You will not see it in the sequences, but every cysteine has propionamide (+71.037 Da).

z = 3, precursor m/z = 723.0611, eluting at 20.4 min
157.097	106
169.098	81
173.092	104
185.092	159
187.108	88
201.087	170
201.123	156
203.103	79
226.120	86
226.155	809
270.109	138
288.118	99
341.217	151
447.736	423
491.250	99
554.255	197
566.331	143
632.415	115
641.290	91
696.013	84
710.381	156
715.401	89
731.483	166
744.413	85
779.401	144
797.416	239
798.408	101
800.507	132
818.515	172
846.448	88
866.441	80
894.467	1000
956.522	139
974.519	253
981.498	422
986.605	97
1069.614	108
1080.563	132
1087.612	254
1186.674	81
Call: EASPAPKPPVLVSPSGSPQPKP
Estimated confidence: high, 90%
Elemental formula: C98H159N25O30
Calculated mass: 2166.1685 Da
Mass error: -3.2 ppm
Explained intensity: 79%
Backbone bonds with an ion: 10 of 21
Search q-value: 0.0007
Protein match: Junctional sarcoplasmic reticulum protein 1 (Jsrp1, Q3MI48)
Position in protein: 173-194
Taxon: Mus musculus
Precursor neutral mass: 2166.161 Da
Order taken from the database: E1-A2, P4-V10, G16-S17, P18-Q19, P20-P22
Explained peaks:
157.097	106 internal-SP-CO
169.098	81 internal-PA
173.092	104 a2
185.092	159 internal-SP
187.108	88 internal-VS
201.087	170 b2
201.123	156 ?
203.103	79 ?
226.120	86 internal-PQ
226.155	809 y2-H2O
270.109	138 b3-H2O
288.118	99 b3
341.217	151 y3
447.736	423 y9(2+)
491.250	99 y10(2+)
554.255	197 internal-PSGSPQ
566.331	143 y5
632.415	115 internal-PKPPVL
641.290	91 ?
696.013	84 ?
710.381	156 y7
715.401	89 ?
731.483	166 ?
744.413	85 ?
779.401	144 y8-H2O
797.416	239 y8
798.408	101 ?
800.507	132 ?
818.515	172 ?
846.448	88 ?
866.441	80 ?
894.467	1000 y9
956.522	139 b10-H2O
974.519	253 b10
981.498	422 y10
986.605	97 ?
1069.614	108 ?
1080.563	132 y11
1087.612	254 b11
1186.674	81 b12

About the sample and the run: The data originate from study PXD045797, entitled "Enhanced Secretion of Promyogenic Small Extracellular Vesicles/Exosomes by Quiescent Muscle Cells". The sample is from Mus musculus. The sample: strain: C2C12A2 myoblast subclone; material: small extracellular vesicles (exosomes) from culture supernatant; extract: ultracentrifugation exosome pellet, SDS-PAGE in-gel trypsin digest. The protease here was trypsin. The measurements used Orbitrap Exploris 240 as the mass spectrometer and HCD for fragmentation.